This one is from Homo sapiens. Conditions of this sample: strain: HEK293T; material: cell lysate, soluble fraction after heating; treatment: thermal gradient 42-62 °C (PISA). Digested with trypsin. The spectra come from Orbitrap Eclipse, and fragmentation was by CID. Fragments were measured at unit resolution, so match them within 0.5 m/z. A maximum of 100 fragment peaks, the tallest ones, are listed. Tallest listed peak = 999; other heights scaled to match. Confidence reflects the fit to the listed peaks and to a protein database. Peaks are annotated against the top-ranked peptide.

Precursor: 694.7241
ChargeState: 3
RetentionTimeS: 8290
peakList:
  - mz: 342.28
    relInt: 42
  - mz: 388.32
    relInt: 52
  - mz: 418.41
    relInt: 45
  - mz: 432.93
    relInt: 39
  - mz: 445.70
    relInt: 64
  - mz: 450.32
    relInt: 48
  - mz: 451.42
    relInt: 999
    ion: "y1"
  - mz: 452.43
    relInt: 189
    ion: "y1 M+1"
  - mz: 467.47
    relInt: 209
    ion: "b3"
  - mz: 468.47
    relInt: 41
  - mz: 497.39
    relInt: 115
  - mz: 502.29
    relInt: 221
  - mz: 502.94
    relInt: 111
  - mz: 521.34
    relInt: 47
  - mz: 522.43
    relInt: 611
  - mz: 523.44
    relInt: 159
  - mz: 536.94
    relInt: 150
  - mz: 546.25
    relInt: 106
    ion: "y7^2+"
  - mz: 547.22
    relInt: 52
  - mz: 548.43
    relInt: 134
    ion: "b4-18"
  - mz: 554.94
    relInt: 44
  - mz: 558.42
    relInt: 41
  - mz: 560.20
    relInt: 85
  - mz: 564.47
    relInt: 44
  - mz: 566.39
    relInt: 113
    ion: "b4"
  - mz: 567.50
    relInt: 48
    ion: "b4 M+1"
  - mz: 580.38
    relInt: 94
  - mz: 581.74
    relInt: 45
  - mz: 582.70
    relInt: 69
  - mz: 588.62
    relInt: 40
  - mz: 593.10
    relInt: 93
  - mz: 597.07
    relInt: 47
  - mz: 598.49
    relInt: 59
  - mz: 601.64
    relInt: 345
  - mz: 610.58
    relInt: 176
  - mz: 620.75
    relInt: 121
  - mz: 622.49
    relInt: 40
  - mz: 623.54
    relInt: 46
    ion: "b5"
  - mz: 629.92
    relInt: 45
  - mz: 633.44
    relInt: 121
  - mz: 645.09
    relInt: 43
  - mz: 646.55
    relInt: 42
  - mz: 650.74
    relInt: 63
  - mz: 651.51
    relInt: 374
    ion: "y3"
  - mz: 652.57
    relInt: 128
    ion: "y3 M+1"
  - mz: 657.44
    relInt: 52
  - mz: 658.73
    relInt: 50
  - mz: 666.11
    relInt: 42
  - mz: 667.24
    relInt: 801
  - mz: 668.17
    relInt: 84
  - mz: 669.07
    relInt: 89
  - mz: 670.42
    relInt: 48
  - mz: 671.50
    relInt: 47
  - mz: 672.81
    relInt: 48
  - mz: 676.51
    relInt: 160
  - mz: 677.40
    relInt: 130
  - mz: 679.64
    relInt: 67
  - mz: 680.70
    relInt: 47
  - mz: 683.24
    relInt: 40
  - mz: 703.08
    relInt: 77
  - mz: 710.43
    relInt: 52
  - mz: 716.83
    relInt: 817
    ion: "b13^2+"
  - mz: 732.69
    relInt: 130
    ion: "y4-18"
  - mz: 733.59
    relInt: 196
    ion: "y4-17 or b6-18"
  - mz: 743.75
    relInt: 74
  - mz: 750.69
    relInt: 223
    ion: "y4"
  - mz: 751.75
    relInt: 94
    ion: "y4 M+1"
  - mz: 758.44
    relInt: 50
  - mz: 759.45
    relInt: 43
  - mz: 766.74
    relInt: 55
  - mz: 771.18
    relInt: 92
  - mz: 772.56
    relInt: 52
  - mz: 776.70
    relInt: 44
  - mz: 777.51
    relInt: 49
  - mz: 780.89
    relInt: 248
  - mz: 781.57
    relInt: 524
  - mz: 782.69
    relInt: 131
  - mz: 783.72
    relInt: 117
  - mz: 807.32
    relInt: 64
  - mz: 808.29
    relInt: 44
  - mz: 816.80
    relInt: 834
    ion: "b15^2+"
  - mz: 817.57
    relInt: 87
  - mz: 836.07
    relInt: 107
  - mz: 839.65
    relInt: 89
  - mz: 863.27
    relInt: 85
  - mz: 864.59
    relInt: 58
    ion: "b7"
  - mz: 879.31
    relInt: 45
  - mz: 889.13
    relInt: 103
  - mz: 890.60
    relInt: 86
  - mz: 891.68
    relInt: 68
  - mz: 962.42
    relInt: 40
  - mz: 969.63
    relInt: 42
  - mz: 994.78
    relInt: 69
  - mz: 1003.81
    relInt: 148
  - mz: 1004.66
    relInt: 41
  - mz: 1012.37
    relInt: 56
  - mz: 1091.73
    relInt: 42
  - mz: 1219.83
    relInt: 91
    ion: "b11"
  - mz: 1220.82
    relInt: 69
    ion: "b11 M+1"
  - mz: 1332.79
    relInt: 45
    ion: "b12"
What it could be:
1. [Acetyl]-M[Oxidation]NYVGQLAGQVIVTVK[TMTpro] (99%)
Modifications: acetylation on the N-terminus, oxidation on M1 and a TMTpro tag on K16
Chemical formula: C87[13C]7H157N21[15N]2O27S
Calculated monoisotopic mass: 2081.1516 Da
Share of listed intensity explained: 38%
Protein: Phosphatidate phosphatase LPIN2 (LPIN2, Q92539)
Location: 1-16
Precursor neutral mass: 2081.150 Da
Order not shown by the fragments: M1-Y3, Q6-L7, A8-G9, Q10-V11, T14-V15